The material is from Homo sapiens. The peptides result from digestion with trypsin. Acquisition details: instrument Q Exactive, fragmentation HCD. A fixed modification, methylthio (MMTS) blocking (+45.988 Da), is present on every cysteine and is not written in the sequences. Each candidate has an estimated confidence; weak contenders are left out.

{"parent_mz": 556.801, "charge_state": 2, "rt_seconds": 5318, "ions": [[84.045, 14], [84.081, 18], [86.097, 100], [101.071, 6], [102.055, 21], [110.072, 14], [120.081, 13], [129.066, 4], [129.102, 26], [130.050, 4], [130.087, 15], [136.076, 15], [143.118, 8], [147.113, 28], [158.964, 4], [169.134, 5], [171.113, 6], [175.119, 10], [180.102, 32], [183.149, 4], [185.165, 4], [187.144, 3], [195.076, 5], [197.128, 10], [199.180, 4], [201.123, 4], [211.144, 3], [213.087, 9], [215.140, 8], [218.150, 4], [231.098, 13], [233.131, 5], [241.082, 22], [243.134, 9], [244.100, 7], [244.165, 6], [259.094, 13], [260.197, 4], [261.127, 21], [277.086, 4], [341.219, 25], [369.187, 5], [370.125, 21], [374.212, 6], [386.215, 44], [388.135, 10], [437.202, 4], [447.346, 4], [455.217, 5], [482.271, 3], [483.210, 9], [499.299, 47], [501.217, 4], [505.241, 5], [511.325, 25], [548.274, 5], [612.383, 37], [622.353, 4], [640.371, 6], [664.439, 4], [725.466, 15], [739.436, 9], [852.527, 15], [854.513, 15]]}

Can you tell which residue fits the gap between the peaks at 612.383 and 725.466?
A residue mass of 113.084, that of leucine or isoleucine (L/I), matches the observed gap of 113.083.

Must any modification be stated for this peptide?
The answer is no.

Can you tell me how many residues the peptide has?
Peptide length = 9 residues.

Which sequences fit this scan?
{"EEELILPNR": "almost certain"}

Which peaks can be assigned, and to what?
86.097 (immonium L/I); 499.299 (y4); 386.215 (y3); 612.383 (y5); 241.082 (b2-18); 370.125 (b3-18); 102.055 (a1); 854.513 (y7); 725.466 (y6); 84.045 (immonium E-18); 231.098 (a2); 259.094 (b2); 175.119 (y1); 388.135 (b3); 483.210 (b4-18); 243.134 (int. EL); 215.140 (int. EL-28); 369.187 (y3-17); 501.217 (b4); 183.149 (int. LP-28); 211.144 (int. LP); 482.271 (y4-17)

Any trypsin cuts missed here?
Zero missed sites.

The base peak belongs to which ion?
Ion immonium L/I is the peak at m/z 86.097: the immonium ion of leucine or isoleucine.